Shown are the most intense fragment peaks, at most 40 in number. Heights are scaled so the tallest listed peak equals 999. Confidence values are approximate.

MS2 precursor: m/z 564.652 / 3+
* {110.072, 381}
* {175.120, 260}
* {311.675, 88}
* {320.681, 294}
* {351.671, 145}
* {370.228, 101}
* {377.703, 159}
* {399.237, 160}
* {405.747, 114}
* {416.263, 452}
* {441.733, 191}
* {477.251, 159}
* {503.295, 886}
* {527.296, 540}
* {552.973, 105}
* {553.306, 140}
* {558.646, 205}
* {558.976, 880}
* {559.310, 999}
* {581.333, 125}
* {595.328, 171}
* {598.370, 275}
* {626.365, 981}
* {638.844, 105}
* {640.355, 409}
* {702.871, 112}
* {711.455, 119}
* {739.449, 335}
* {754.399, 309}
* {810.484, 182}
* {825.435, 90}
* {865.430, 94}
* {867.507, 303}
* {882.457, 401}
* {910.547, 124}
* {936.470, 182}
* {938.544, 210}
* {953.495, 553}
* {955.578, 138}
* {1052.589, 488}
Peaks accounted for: y1 +R at 175.120; y4 +GAI at 416.263; y5 +S at 503.295; y6 +H at 640.355; y6^2+ at 320.681; y7 +N at 754.399; y7^2+ at 377.703; y8 +A at 825.435; y9 +G at 882.457; y9^2+ at 441.733; y10 +A at 953.495; y10^2+ at 477.251; b3 +RLE at 399.237; b4 +Q at 527.296; b5 +V at 626.365; b6 +I at 739.449; b6^2+ at 370.228; b7 +A at 810.484; b7^2+ at 405.747; b8 +G at 867.507; b9 +A at 938.544; b10 +N at 1052.589; b11^2+ +H at 595.328; b12^2+ +S at 638.844; b14^2+ +GA at 702.871; y6-18^2+ at 311.675; y9-17 at 865.430; y10-17 at 936.470; a5 at 598.370; a6 at 711.455; a9 at 910.547; precursor-18^3+ at 558.646; precursor-17^3+ at 558.976; imm. H at 110.072; precursor-17^3+ iso1 at 559.310
Candidate peptides:
1) RLEQVIAGANHSGAIR, very high
Mods: none; Calculated monoisotopic mass: 1690.9227 Da; Cleavages seen: 12 of 15; Source protein: Paraneoplastic antigen Ma1 (PNMA1, Q8ND90); Location: 290-305; Protein's organism: Homo sapiens; Residues the ladder does not order: R1-E3, G13-A14

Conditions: The analysed material came from Homo sapiens. Fragmentation was done with HCD.